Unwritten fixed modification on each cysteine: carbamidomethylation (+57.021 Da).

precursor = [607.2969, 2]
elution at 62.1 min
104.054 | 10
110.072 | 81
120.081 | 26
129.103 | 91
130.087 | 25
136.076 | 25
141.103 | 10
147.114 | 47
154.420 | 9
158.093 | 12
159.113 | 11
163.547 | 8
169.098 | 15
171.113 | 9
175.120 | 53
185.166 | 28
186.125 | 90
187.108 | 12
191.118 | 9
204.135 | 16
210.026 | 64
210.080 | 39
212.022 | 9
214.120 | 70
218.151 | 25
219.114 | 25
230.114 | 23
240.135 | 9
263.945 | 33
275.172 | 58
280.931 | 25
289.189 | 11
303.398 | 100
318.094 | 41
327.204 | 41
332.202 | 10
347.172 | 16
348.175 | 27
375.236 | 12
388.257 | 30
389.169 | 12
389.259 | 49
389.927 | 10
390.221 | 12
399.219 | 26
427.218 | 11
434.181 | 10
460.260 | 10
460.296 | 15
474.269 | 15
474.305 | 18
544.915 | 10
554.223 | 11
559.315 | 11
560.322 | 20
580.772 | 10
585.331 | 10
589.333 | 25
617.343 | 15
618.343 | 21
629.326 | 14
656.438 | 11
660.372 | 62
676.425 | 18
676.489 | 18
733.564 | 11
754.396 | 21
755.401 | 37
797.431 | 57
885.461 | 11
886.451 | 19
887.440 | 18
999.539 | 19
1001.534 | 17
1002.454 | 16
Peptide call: SDDVHADVLSR
Match probability: 99%
Monoisotopic mass: 1212.5735 Da; Bond coverage: 7 of 10; Observed mass: 1212.579 Da; Order not fixed by the main ion series: S1-D3, L9-S10
What each peak is:
ion	m/z
Imm-H	110.07
y6	660.37
y7	797.43
y1	175.12
b3	318.09
y7^2	399.22
y5	589.33
y4	474.31
y3	375.24
y1-NH3	158.09
b5	554.22

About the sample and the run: The biological source of the sample is Drosophila melanogaster. Protease for the digest: trypsin. Ion dissociation was performed by HCD.